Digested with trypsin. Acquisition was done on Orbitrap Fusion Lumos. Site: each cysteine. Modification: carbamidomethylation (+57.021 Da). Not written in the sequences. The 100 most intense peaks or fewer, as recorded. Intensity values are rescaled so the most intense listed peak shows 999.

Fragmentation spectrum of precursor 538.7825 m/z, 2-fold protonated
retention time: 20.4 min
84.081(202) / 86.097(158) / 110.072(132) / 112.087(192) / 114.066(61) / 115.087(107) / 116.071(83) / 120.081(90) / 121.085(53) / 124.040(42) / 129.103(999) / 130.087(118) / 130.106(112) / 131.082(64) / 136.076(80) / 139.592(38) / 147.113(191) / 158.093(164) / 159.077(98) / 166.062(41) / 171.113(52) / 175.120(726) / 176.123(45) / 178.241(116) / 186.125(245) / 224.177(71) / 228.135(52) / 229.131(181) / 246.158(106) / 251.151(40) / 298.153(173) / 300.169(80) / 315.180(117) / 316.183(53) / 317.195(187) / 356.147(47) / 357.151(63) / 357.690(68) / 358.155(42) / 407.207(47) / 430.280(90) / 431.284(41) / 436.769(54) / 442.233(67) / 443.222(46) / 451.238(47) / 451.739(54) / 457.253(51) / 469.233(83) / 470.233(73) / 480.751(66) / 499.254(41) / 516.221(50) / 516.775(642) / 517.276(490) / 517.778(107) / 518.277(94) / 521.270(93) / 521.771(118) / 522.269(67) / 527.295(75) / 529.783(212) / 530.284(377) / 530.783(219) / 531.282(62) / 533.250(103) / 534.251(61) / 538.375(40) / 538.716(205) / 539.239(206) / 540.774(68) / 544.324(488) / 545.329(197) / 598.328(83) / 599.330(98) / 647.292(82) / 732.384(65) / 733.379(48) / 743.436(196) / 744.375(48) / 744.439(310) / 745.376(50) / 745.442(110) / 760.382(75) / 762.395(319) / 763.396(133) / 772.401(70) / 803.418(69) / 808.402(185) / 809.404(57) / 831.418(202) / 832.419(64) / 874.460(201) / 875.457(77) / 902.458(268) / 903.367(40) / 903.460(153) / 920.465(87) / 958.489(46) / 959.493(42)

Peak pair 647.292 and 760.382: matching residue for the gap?
The gap amounts to 113.090; the matching residue is leucine or isoleucine (L/I) at residue mass 113.084.

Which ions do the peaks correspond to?
y1 +R = 175.120, y2 +A = 246.158, y3 +A = 317.195, y4 +L = 430.280, y5 +N = 544.324, y6 +W(diox) = 762.395, b2 +TG = 159.077, b3 +R = 315.180, b4 +W(diox) = 533.250, b5 +N = 647.292, b6 +L = 760.382, b7 +A = 831.418, b8 +A = 902.458, y1-NH3 = 158.093, y2-NH3 = 229.131, y3-NH3 = 300.169, y5-NH3 = 527.295, y7-NH3 2+ = 451.238, y8-NH3 = 958.489, b3-NH3 = 298.153, b4-NH3 = 516.221, b7-H2O 2+ = 407.207, b8-NH3 2+ = 443.222, a2 = 131.082, a6 = 732.384, a7 = 803.418, a8 = 874.460, precursor-H2O 2+ = 529.783, Imm-L/I = 86.097, Imm-R-NH3 = 112.087, y1 isotope = 176.123, b3 isotope = 316.183, y4 isotope = 431.284, b4 isotope = 534.251, y5 isotope = 545.329, y6 isotope = 763.396, b7 isotope = 832.419, a8 isotope = 875.457, b8 isotope = 903.460, y8-NH3 isotope = 959.493

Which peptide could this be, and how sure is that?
{"TGRW(diox)NLAAR": "90%"}

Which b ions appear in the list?
b2, b3, b4, b5, b6, b7 and b8.

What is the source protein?
Outer membrane protein beta-barrel domain-containing protein (CLI71_05805, A0A2A6EFG0), residues 323 to 331 (other genes whose proteins hold it: 13).

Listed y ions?
y1, y2, y3, y4, y5 and y6.

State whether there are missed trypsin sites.
1, namely after R3.